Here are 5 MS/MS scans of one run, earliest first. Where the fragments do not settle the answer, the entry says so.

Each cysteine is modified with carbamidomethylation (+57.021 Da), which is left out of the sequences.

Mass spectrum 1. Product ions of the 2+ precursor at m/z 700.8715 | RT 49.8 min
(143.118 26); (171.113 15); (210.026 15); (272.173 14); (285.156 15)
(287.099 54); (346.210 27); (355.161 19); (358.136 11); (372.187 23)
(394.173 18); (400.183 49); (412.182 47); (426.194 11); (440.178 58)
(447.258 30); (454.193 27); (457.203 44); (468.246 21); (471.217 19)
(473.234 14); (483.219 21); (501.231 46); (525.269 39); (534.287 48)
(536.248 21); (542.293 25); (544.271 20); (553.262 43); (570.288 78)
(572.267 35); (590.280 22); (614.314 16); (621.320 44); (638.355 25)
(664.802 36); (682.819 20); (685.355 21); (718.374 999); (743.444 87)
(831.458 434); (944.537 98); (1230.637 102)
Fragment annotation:
- y(4), 346.210
- y(5) +T, 447.258
- y(6) +S, 534.287
- y(7) +S, 621.320
- y(8) +P, 718.374
- y(9) +I, 831.458
- y(10) +I, 944.537
- y(13) +N(+0.98)GN, 1230.637
- b(2) +AV, 171.113
- b(5) +N(+0.98)GN, 457.203
- b(6) +I, 570.288
- b(5)-NH3, 440.178
- b(6)-NH3, 553.262
- a(2), 143.118
- a(6), 542.293
- GNI internal, 285.156
- N(+0.98)GN internal, 287.099
- N(+0.98)GNI internal, 400.183
- PSSTGA internal, 501.231
Peptide call: AVN(+0.98)GNIIPSSTGAAK
Reliability: medium, 75%
Runners-up: AVNGN(+0.98)IIPSSTGAAK - very low, 20%

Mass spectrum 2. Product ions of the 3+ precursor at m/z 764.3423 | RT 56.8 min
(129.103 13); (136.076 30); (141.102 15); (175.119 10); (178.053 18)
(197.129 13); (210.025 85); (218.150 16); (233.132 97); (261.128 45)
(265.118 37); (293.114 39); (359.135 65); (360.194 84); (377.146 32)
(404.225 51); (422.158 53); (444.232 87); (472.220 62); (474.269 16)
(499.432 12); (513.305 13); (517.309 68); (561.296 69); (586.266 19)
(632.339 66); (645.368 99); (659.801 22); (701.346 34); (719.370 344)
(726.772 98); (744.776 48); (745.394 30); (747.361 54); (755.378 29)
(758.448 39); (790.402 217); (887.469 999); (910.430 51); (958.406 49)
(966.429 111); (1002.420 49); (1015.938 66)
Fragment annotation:
- y(2) +AK, 218.150
- y(4) +QQ, 474.269
- y(5) +S, 561.296
- y(6) +A, 632.339
- y(7) +S, 719.370
- y(8) +A, 790.402
- y(9) +P, 887.469
- y(9)²⁺, 444.232
- y(19)²⁺, 966.429
- y(20)²⁺ +V, 1015.938
- b(2) +M(+15.99)L, 261.128
- b(3) +V, 360.194
- b(9), 1002.420
- y(1)-H2O, 129.103
- y(7)-H2O, 701.346
- b(2)-CH4SO, 197.129
- a(2), 233.132
- EY-CO internal, 265.118
- EY internal, 293.114
- EYE internal, 422.158
- imm. Y, 136.076
Peptide call: M(+15.99)LVDGGVEYEDGTPASASQQAK, carrying a sodium ion in place of a proton (+21.982 Da) at an undetermined site
Reliability: low, 40%

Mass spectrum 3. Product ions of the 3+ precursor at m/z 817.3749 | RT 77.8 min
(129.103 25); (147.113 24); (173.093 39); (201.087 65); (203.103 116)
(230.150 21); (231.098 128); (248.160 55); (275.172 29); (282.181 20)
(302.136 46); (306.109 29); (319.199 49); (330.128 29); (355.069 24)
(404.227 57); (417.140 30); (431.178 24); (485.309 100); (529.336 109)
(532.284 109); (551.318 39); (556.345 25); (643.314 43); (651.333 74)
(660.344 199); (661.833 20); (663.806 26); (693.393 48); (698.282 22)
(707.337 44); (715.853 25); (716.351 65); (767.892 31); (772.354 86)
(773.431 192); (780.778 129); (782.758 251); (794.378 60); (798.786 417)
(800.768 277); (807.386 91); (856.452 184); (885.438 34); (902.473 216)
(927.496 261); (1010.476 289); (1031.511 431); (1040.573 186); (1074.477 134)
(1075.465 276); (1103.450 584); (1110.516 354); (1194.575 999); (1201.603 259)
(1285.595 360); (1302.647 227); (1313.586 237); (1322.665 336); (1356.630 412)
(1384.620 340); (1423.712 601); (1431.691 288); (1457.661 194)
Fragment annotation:
- y(4), 404.227
- y(5) +Q, 532.284
- y(6) +Q, 660.344
- y(7) +L, 773.431
- y(8) +E, 902.473
- y(9) +E, 1031.511
- y(10) +Y, 1194.575
- y(11) +K, 1322.665
- y(11)²⁺, 661.833
- y(12) +T, 1423.712
- y(16)²⁺, 1010.476
- y(18)²⁺ +AE, 1110.516
- b(2) +TE, 231.098
- b(3) +A, 302.136
- b(4) +E, 431.178
- b(17)²⁺, 1074.477
- y(6)-NH3, 643.314
- y(8)-NH3, 885.438
- a(2), 203.103
- TA internal, 173.093
- EA internal, 201.087
- TK internal, 230.150
- SW(+31.99) internal, 306.109
- EAE internal, 330.128
Peptide call: TEAESW(+31.99)YQTKYEELQQTAGR
Reliability: fairly high, 85%

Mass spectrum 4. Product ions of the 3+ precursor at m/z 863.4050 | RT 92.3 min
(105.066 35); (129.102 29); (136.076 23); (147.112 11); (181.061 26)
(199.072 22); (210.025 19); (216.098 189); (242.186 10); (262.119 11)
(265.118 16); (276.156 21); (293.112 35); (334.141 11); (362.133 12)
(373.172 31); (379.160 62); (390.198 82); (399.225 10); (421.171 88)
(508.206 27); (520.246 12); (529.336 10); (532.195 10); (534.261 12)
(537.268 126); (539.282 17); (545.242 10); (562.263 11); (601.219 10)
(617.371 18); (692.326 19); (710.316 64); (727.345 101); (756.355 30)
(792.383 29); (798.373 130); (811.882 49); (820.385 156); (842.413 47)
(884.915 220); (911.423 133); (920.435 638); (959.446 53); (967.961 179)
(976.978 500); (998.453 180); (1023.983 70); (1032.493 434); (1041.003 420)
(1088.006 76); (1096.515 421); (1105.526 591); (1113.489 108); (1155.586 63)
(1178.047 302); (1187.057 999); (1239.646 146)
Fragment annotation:
- y(1) +K, 147.112
- y(2) +E, 276.156
- y(3) +N, 390.198
- y(4) +F, 537.268
- y(5) +W(+3.99), 727.345
- y(6) +A, 798.373
- y(8) +AE, 998.453
- y(9) +D, 1113.489
- y(12)²⁺ +NRK, 756.355
- y(14)²⁺ +EQ, 884.915
- y(15)²⁺ +A, 920.435
- y(16)²⁺ +L, 976.978
- y(17)²⁺ +Q, 1041.003
- y(18)²⁺ +E, 1105.526
- y(19)²⁺ +Y, 1187.057
- b(2) +SQ, 216.098
- b(3) +Y, 379.160
- b(4) +E, 508.206
- b(7) +QLA, 820.385
- y(1)-H2O, 129.102
- y(3)-NH3, 373.172
- y(4)-NH3, 520.246
- y(5)-NH3, 710.316
- y(13)-NH3²⁺, 811.882
- y(15)-H2O²⁺, 911.423
- y(16)-H2O²⁺, 967.961
- y(17)-NH3²⁺, 1032.493
- y(18)-H2O²⁺, 1096.515
- y(19)-H2O²⁺, 1178.047
- b(2)-NH3, 199.072
- b(3)-NH3, 362.133
- a(7), 792.383
- AW(+3.99) internal, 262.119
- YE-CO internal, 265.118
- YE internal, 293.112
- QYE internal, 421.171
- imm. Y, 136.076
Peptide call: SQYEQLAEQNRKDAEAW(+3.99)FNEK
Reliability: fairly high, 90%

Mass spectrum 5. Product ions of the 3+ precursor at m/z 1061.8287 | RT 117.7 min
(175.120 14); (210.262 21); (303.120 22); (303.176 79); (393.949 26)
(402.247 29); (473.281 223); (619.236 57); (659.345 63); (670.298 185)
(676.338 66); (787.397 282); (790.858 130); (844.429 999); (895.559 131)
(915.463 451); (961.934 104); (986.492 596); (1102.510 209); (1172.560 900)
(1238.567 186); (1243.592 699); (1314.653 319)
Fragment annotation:
- y(1) +R, 175.120
- y(3) +GA, 303.176
- y(4) +V, 402.247
- y(5) +A, 473.281
- y(7) +AD, 659.345
- y(9) +GA, 787.397
- y(10) +G, 844.429
- y(11) +A, 915.463
- y(12) +A, 986.492
- y(14) +AD, 1172.560
- y(15) +A, 1243.592
- y(16) +A, 1314.653
- b(14), 1238.567
Peptide call: SGGGAAM(+15.99)AFSNTGLTTSAAGAAAAADAAGGAADAVGAR via the M+1 peak
Reliability: fairly high, 85%

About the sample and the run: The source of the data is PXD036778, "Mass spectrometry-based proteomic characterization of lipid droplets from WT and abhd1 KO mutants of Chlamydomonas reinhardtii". The sample derives from Chlamydomonas reinhardtii. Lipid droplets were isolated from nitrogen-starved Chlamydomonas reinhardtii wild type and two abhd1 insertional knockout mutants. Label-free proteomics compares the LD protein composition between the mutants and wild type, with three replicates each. The sample: material: isolated lipid droplets; treatment: nitrogen starvation; genotype: abhd1-2 knockout. Enzymatic digestion was performed using trypsin. Source instrument: Q Exactive HF.